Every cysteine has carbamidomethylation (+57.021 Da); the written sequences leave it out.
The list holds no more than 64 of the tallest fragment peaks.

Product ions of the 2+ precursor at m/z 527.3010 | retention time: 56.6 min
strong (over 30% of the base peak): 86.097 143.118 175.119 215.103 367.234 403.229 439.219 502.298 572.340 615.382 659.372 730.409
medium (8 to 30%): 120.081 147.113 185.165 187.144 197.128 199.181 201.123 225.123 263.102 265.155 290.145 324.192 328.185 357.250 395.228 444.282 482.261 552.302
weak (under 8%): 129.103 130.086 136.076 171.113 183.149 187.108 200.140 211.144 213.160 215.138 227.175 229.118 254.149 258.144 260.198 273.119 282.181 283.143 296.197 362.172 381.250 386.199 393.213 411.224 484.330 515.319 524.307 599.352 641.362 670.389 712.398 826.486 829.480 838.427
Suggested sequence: (-17.03)-QLGISGASPLK
Chance of being right: 99%
PTMs: cyclisation to pyroglutamate on the N-terminus
Molecular formula: C47H80N12O15
Theoretical neutral mass: 1052.5866 Da
Precursor error: +0.8 ppm
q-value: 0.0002
Protein: Elongation factor 1-beta (PSYICH_LOCUS2090, A0A9P0CE77)
Organism: Psylliodes chrysocephalus
Precursor neutral mass: 1052.587 Da
Order not shown by the fragments: Q1-L2, G3-I4
Identified fragments:
86.097  imm L/I
129.103  y1-H2O
130.086  y1-NH3
147.113  y1
197.128  a2
225.123  b2
254.149  a3
258.144  int GIS
260.198  y2
357.250  y3
367.234  a4
395.228  b4
444.282  y4
482.261  b5
515.319  y5
572.340  y6
641.362  y7-H2O
659.372  y7
829.480  y9

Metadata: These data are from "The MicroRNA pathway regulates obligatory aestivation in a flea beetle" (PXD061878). The biological source of the sample is Psylliodes chrysocephalus. Recorded for this sample: material: whole body, adult females (pool of 4). The sample was digested using trypsin. The mass spectrometer used was Q Exactive, with HCD as the fragmentation method.